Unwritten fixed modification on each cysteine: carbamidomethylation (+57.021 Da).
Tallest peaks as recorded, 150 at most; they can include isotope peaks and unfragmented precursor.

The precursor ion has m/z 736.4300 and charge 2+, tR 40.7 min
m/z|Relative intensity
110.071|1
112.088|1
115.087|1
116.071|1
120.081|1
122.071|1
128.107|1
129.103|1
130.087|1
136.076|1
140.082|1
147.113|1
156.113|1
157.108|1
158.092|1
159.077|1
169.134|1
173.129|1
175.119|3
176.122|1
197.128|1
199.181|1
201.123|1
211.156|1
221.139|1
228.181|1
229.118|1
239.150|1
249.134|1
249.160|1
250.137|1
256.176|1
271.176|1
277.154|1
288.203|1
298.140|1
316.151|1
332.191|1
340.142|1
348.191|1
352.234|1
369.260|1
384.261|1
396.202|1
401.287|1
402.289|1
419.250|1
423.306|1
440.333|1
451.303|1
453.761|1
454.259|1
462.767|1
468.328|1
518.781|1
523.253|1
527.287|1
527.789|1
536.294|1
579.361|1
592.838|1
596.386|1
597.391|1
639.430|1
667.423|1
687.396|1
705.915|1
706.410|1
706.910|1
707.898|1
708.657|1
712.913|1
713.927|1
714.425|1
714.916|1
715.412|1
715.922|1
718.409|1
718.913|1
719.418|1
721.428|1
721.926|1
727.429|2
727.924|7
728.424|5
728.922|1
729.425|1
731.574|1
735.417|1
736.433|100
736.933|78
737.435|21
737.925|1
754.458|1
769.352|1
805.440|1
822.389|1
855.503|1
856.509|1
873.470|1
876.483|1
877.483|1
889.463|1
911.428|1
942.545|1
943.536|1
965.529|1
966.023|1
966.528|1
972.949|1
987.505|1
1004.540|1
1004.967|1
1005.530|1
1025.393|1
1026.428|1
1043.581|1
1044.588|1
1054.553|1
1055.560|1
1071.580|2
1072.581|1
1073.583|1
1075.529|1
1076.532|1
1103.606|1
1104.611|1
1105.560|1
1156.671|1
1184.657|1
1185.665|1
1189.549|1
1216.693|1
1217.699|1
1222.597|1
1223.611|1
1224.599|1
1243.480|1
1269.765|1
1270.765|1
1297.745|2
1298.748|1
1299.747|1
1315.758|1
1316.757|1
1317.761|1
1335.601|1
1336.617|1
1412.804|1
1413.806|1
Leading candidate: RVIVQASTSELLR - 99%
Mods: none | Elemental formula: C63H114N20O20 | Share of listed intensity explained: 92% | Species: Homo sapiens | Residues whose order the peaks leave open: none
Peak assignments:
* 112.09 = imm R-NH3
* 157.11 = y1-H2O
* 158.09 = y1-NH3
* 159.08 = internal AS
* 175.12 = y1
* 176.12 = y1 M+1
* 228.18 = a2
* 239.15 = b2-NH3
* 256.18 = b2
* 271.18 = y2-NH3
* 288.20 = y2
* 352.23 = b3-NH3
* 369.26 = b3
* 384.26 = y3-NH3
* 401.29 = y3
* 402.29 = y3 M+1
* 419.25 = b8-H2O(2+)
* 440.33 = a4
* 451.30 = b4-NH3
* 462.77 = b9-H2O(2+)
* 468.33 = b4
* 527.29 = b10-H2O(2+)
* 527.79 = b10-H2O(2+) M+1
* 536.29 = b10(2+)
* 579.36 = b5-NH3
* 592.84 = b11(2+)
* 596.39 = b5
* 597.39 = b5 M+1
* 639.43 = a6
* 667.42 = b6
* 718.41 = y6
* 727.43 = precursor-H2O(2+)
* 727.92 = precursor-NH3(2+)
* 728.42 = precursor-NH3(2+) M+1
* 728.92 = precursor-NH3(2+) M+2
* 729.43 = precursor-NH3(2+) M+3
* 736.43 = precursor(2+)
* 736.93 = precursor(2+) M+1
* 737.44 = precursor(2+) M+2
* 754.46 = b7
* 805.44 = y7
* 855.50 = b8
* 856.51 = b8 M+1
* 876.48 = y8
* 877.48 = y8 M+1
* 942.55 = b9
* 987.51 = y9-NH3
* 1004.54 = y9
* 1043.58 = a10
* 1044.59 = a10 M+1
* 1054.55 = b10-NH3
* 1055.56 = b10-NH3 M+1
* 1071.58 = b10
* 1072.58 = b10 M+1
* 1073.58 = b10 M+2
* 1103.61 = y10
* 1104.61 = y10 M+1
* 1156.67 = a11
* 1184.66 = b11
* 1185.67 = b11 M+1
* 1216.69 = y11
* 1217.70 = y11 M+1
* 1297.75 = b12
* 1298.75 = b12 M+1
* 1299.75 = b12 M+2
* 1315.76 = y12
* 1316.76 = y12 M+1
* 1317.76 = y12 M+2

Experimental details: Taxonomy: Homo sapiens. Protein digestion was performed with trypsin. For these spectra the fragmentation method was HCD.